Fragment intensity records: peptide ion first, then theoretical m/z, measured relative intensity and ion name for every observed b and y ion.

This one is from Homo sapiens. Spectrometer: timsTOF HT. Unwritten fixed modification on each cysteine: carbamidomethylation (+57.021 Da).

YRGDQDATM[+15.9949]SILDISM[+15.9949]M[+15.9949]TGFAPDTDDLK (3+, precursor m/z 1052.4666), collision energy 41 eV
490.251	67	y4
571.233	70	b10^2+
591.298	22	y5
620.279	21	b5
627.775	46	b11^2+
663.798	38	y12^2+
684.317	33	b12^2+
735.306	47	b6
737.315	20	y13^2+
741.830	28	b13^2+
780.831	42	y14^2+
803.378	93	y7
841.888	29	b15^2+
874.415	100	y8
951.429	59	y17^2+
988.924	30	b17^2+
1039.447	41	b18^2+
1054.426	25	b9
1067.958	35	b19^2+
1078.505	29	y10
1175.529	31	y21^2+
1177.011	58	b21^2+
1179.553	23	y11
1211.047	55	y22^2+
1225.537	38	b22^2+
1283.051	43	b23^2+
1367.626	33	b12
1473.624	30	y13
1682.769	30	b15

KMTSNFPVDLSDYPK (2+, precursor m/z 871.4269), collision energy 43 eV
244.166	78	y2
407.229	52	y3
448.222	50	b4
522.256	54	y4
562.265	64	b5
609.288	65	y5
709.334	22	b6
722.372	56	y6
837.399	100	y7
936.467	28	y8
1020.482	49	b9
1033.520	46	y9
1133.566	31	b10
1180.589	25	y10
1335.625	33	b12
1381.663	33	y12

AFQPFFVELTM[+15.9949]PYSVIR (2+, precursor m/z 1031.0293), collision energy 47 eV
219.113	32	b2
288.203	22	y2
347.171	59	b3
387.271	18	y3
444.224	16	b4
474.303	49	y4
591.293	30	b5
637.367	19	y5
734.420	100	y6
738.361	49	b6
837.429	56	b7
881.455	17	y7
966.472	46	b8
982.503	91	y8
1079.556	23	b9
1095.587	13	y9
1180.604	20	b10
1224.629	98	y10
1323.698	20	y11
1470.766	17	y12
1587.755	13	b13
1617.834	23	y13

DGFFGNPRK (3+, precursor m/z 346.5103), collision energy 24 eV
147.113	30	y1
359.703	100	y6^2+
400.267	36	y3
514.310	54	y4
571.331	71	y5
718.399	62	y6

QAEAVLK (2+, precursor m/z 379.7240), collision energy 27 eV
260.197	66	y2
329.146	32	b3
359.265	46	y3
400.183	29	b4
430.302	100	y4
499.251	11	b5
559.345	94	y5
612.335	18	b6
630.382	52	y6

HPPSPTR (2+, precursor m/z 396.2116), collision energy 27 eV
332.172	34	b3
373.219	45	y3
460.251	74	y4
516.257	24	b5
557.304	100	y5
654.357	39	y6

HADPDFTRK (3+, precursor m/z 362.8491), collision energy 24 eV
209.103	18	b2
276.169	65	y4^2+
303.214	18	y2
324.130	100	b3
382.208	18	y6^2+
404.262	18	y3
421.183	37	b4
536.210	50	b5
551.330	61	y4
666.357	90	y5
683.278	13	b6
763.410	23	y6

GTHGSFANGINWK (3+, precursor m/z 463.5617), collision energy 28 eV
440.189	39	b5
447.235	100	y3
560.319	90	y4
587.257	42	b6
617.341	43	y5
658.294	30	b7
731.383	53	y6
829.359	24	b9

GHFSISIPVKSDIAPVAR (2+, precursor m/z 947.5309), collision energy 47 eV
342.156	62	b3
429.188	68	b4
442.277	82	y4
513.314	100	y5
542.272	46	b5
626.398	67	y6
629.304	33	b6
742.388	44	b7
828.457	61	y8
1152.674	64	y11
1153.636	44	b11
1265.758	31	y12
1268.663	22	b12
1352.790	33	y13

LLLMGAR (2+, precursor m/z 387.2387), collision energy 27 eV
227.175	48	b2
303.178	67	y3
434.218	100	y4
547.302	97	y5
660.386	63	y6

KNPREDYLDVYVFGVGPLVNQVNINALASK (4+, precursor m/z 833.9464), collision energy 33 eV
489.303	62	y5
529.304	77	y10^2+
566.275	60	b9^2+
603.346	69	y6
615.809	68	b10^2+
697.341	68	b11^2+
716.430	44	y7
740.928	48	y14^2+
746.875	76	b12^2+
769.438	54	y15^2+
830.473	86	y8
848.920	54	b14^2+
898.454	51	b15^2+
926.965	100	b16^2+
929.541	45	y9
1032.033	63	b18^2+
1057.600	45	y10
1081.568	35	b19^2+
1138.589	55	b20^2+
1171.643	50	y11
1202.618	60	b21^2+
1252.153	48	b22^2+
1270.711	47	y12
1309.174	49	b23^2+
1365.716	81	b24^2+
1458.256	40	b26^2+

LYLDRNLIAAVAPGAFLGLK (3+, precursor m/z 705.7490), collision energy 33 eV
277.155	28	b2
401.745	47	y8^2+
430.302	18	y4
536.811	100	b9^2+
621.864	54	b11^2+
705.429	48	y7
802.482	14	y8
873.519	30	y9
1072.615	30	b9

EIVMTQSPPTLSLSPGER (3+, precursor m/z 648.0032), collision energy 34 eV
342.202	32	b3
361.183	84	y3
458.236	100	y4
545.268	96	y5
577.314	77	y11^2+
658.352	69	y6
702.349	34	b6
745.384	31	y7
858.468	43	y8
959.516	20	y9
983.487	39	b9
1056.568	30	y10
1153.621	21	y11
1240.653	34	y12